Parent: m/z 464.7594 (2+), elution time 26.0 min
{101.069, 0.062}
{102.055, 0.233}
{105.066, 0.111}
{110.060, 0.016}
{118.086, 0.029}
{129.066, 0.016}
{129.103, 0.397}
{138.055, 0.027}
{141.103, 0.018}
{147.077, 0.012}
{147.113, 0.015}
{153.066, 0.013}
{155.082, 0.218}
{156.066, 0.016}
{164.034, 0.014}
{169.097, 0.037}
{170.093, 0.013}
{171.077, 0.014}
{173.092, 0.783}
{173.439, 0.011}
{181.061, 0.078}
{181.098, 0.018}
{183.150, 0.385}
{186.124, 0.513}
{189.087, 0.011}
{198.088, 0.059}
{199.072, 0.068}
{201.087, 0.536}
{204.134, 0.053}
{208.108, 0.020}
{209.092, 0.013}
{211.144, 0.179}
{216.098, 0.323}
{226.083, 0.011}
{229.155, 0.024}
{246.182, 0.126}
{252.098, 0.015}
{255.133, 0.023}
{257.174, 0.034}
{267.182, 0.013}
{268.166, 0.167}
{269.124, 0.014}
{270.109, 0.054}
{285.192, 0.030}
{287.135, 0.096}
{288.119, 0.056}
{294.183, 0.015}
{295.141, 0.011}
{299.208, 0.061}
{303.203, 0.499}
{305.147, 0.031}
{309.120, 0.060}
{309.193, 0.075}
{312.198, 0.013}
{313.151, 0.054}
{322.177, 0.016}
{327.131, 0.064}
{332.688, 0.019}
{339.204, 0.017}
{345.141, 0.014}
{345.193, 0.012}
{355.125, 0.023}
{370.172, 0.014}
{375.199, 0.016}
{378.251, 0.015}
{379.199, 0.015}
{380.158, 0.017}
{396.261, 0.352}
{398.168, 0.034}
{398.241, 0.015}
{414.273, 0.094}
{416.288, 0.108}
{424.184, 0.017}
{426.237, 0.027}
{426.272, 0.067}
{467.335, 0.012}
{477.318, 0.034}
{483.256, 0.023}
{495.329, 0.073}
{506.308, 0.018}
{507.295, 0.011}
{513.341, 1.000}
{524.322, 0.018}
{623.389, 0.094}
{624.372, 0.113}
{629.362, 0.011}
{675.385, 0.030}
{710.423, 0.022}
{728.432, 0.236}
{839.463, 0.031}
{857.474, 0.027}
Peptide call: AESQPIGKV - 0.99
Theoretical neutral mass: 927.5025 Da
Precursor error: +1.8 ppm
Taxon: Homo sapiens
Assigned peaks:
102.055	Imm-E
118.086	y(1)
173.092	a(2)
183.150	internal PI-28
186.124	internal GK
198.088	internal SQ-18
201.087	b(2)
211.144	internal PI
216.098	internal SQ
229.155	y(2)-17
246.182	y(2)
257.174	y(5)^2
268.166	internal PIG
270.109	b(3)-18
285.192	y(3)-18
288.119	b(3)
295.141	internal SQP-18
299.208	internal IGK
303.203	y(3)
313.151	internal SQP
327.131	internal ESQ-18
339.204	internal QPI
345.141	internal ESQ
396.261	internal PIGK
398.168	b(4)-18
416.288	y(4)
426.237	internal SQPI
513.341	y(5)
624.372	y(6)-17
710.423	y(7)-18
728.432	y(7)
839.463	y(8)-18
857.474	y(8)

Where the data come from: Organism of origin: Homo sapiens. The peptides were measured without protease digestion. Instrument | Orbitrap Fusion.